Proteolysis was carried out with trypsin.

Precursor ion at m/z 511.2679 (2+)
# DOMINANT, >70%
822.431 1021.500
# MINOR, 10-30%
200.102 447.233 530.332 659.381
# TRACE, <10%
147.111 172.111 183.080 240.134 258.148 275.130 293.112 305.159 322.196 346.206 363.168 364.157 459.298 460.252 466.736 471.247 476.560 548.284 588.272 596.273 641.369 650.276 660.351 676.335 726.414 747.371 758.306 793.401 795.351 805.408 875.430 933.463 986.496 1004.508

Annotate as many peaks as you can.
147.11 y1; 172.11 a2; 200.10 b2; 258.15 y2-NH3; 293.11 internal-YE; 346.21 y3; 363.17 b3; 459.30 y4; 530.33 y5; 641.37 y6-H2O; 659.38 y6; 676.34 b6; 747.37 b7; 805.41 y7-NH3; 822.43 y7; 875.43 b8; 933.46 y8-NH3

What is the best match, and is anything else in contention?
1. AQYEALAQK (confidence 99%)

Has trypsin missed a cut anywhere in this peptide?
None present.

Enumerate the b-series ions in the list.
b2, b3, b6, b7 and b8.

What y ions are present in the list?
y1, y3, y4, y5, y6 and y7.